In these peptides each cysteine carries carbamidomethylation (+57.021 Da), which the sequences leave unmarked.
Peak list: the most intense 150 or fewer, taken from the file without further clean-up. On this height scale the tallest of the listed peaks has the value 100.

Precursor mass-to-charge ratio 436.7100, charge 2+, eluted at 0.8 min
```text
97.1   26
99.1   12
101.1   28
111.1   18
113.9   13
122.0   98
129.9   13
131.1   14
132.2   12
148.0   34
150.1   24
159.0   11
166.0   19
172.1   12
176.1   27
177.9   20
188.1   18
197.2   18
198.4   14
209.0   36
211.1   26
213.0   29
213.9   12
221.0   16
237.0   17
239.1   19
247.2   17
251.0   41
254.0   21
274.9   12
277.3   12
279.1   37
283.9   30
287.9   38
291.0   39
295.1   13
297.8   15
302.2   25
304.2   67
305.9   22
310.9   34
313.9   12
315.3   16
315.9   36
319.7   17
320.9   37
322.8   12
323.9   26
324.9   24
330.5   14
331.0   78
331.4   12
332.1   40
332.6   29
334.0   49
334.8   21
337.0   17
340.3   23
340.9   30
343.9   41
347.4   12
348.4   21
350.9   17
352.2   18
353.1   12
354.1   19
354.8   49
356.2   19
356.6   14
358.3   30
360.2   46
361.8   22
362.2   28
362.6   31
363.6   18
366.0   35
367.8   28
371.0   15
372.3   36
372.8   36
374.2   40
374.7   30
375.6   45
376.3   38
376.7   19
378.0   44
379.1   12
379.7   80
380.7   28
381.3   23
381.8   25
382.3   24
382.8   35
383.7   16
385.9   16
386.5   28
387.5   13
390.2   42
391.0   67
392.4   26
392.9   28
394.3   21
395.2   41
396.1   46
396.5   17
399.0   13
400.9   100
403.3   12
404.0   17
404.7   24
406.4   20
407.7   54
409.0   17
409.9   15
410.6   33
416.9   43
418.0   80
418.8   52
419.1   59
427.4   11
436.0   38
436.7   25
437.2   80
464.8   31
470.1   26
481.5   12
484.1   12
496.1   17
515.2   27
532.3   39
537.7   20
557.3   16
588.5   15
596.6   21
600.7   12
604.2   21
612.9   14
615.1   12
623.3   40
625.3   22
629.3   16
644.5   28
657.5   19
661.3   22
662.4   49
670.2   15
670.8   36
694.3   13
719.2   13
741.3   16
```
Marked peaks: 304.2 y2, 403.3 y3, 532.3 y4, 661.3 y5, 379.7 y6++, 470.1 b4
Rank 1: NPEEVER (fairly high, 90%)
Cleavages seen: 5 of 6; Protein's organism: Nitrosopumilus maritimus; Precursor neutral mass: 871.405 Da; Order not fixed by the main ion series: E6-R7

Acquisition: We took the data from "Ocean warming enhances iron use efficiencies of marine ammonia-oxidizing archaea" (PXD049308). Sampled organism(s): Nitrosopumilus maritimus SCM1. The digesting enzyme was trypsin. Run on Orbitrap Fusion. Fragment tolerance: 0.5 m/z.